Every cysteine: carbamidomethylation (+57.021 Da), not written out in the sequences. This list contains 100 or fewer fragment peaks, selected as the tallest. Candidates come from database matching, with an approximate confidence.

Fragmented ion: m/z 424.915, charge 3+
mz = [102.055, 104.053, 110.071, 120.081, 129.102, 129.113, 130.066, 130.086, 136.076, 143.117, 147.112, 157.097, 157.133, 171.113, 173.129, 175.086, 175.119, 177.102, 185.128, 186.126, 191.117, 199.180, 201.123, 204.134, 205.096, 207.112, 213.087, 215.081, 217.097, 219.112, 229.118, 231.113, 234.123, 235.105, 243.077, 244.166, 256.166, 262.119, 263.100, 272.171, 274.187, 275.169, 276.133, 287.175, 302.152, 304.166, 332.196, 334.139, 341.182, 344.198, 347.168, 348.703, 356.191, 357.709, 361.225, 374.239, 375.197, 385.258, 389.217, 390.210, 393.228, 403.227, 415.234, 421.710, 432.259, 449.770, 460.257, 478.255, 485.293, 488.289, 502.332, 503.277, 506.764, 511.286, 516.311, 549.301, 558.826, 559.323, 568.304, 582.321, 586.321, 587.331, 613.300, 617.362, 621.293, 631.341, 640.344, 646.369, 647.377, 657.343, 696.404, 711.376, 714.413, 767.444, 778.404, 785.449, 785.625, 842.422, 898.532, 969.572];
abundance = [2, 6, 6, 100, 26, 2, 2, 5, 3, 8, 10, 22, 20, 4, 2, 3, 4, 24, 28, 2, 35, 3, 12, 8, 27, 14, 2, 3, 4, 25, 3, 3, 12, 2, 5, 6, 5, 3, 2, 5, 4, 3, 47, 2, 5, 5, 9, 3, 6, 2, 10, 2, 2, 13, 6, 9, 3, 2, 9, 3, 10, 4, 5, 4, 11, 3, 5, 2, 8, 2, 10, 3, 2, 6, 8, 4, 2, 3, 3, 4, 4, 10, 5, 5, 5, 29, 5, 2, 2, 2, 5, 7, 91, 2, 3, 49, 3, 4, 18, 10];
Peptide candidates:
1. VGFALAPDKGLGK | 99%
Molecular formula: C59H97N15O16
Calculated monoisotopic mass: 1271.7238 Da
Bond coverage: 11 of 12
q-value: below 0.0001
Precursor neutral mass: 1271.723 Da
Order not fixed by the main ion series: G10-L11
Peak annotations:
147.112  y1
204.134  y2
374.239  y4
502.332  y5
617.362  y6
714.413  y7
357.709  y7 2+
785.449  y8
393.228  y8 2+
898.532  y9
449.770  y9 2+
969.572  y10
485.293  y10 2+
558.826  y11 2+
587.331  y12 2+
157.097  b2
304.166  b3
375.197  b4
488.289  b5
559.323  b6
130.086  y1-NH3
696.404  y7-H2O
348.703  y7-H2O 2+
767.444  y8-H2O
129.102  a2
143.117  internal-GL-CO
157.133  internal-AL-CO
171.113  internal-GL
177.102  internal-GF-CO
185.128  internal-AL
191.117  internal-FA-CO
205.096  internal-GF
213.087  internal-PD
219.112  internal-FA
256.166  internal-ALA
276.133  internal-GFA
332.196  internal-FAL
341.182  internal-PDK
389.217  internal-GFAL
511.286  internal-PDKGL
568.304  internal-PDKGLG
120.081  Imm-F
Another precursor seems to contribute: NFGIMAHIDAGK, 3+, precursor 425.22. Ions: b2 262.119, y3 275.169, y5 503.277, y6 640.344, y7 711.376, y8 842.422

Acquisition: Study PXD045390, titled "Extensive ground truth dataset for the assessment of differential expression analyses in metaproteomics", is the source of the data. The digestion used trypsin. How were the spectra acquired? On Orbitrap Exploris 480, using HCD.